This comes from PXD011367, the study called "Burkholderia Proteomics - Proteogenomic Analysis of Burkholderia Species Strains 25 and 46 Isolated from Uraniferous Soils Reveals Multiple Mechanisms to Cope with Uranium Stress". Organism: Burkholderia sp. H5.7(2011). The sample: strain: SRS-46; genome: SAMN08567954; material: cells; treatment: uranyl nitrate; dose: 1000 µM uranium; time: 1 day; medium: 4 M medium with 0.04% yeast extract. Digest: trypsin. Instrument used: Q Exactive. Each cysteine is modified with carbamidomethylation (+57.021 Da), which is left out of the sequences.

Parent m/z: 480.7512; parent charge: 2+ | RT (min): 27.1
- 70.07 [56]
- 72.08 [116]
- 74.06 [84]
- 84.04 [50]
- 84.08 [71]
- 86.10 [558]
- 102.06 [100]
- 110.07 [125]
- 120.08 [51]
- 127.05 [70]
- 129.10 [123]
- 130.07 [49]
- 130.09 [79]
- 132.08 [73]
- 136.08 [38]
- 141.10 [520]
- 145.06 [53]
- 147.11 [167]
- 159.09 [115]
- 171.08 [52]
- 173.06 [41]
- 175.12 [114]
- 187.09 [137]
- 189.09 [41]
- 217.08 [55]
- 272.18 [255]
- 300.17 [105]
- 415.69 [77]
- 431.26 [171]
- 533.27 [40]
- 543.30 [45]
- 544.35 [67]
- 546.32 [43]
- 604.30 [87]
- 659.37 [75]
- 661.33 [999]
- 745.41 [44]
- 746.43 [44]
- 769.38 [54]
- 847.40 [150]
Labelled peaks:
175.12	y1
533.27	y4
604.30	y5
661.33	y6
847.40	y7
300.17	b2
415.69	y7-NH3 2+
272.18	a2
74.06	imm. T
84.04	imm. E-H2O
86.10	imm. L/I
102.06	imm. E
159.09	imm. W
Best candidate: LWGAQTER (confident)
Elemental formula: C42H65N13O13 | Calculated mass: 959.4825 Da | Error: +5.6 ppm | Matched intensity: 53% | Cleavages seen: 5 of 7 | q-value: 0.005 | Stretches of unproven order: Q5-E7